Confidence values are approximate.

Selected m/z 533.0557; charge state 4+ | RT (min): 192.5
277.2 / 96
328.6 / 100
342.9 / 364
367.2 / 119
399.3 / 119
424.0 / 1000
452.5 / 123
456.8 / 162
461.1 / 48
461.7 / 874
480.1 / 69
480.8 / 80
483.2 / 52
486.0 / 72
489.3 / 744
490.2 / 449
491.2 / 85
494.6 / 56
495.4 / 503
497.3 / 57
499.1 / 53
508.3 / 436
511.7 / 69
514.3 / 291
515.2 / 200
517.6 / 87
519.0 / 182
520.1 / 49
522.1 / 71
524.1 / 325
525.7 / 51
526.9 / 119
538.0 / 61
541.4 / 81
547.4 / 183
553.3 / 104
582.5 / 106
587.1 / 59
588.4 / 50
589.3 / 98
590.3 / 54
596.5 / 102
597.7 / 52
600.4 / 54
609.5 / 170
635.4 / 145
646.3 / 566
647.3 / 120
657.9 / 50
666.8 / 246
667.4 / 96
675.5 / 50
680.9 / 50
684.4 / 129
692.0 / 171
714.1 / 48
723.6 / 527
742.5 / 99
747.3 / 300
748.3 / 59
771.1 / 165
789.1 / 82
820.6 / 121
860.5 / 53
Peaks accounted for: y4 at 490.2 | y5 at 589.3 | y6 at 646.3 | y7 at 747.3 | y8 at 860.5 | y9++ at 609.5 | y10++ at 666.8 | y11++ at 723.6 | y12++ at 789.1 | b1 at 367.2 | b2 at 553.3 | b2++ at 277.2 | b3 at 684.4 | b3++ at 342.9 | b4++ at 399.3 | b5++ at 456.8 | b6++ at 635.4 | b7++ at 692.0 | b7+++ at 461.7 | b8++ at 742.5 | b8+++ at 495.4 | b9++ at 771.1 | b10++ at 820.6 | y4 M+1 at 491.2 | y6 M+1 at 647.3 | y7 M+1 at 748.3
Best match: [TMT6plex]-HWMLDK[TMT6plex]LTGVFAPR, firm
PTMs: a TMT 6/10/11-plex tag on the N-terminus and a TMT 6/10/11-plex tag on K6
Elemental formula: C94[13C]8H159N23[15N]2O22S
Share of listed intensity explained: 52%
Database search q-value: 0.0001
Measured neutral mass: 2128.194 Da
Order not shown by the fragments: F11-R14

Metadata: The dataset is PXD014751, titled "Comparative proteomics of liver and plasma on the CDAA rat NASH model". Sample: Rattus norvegicus. Conditions of this sample: strain: Han Wistar (RjHan:WI); time: 12 weeks on diet; diet: CDAA and CSAA animals mixed in one TMT plex. The proteins underwent trypsin digestion. The fragmentation method was CID, and the measurements were made on Orbitrap Fusion Lumos. Fragment masses are of low resolution, good to about 0.5 m/z.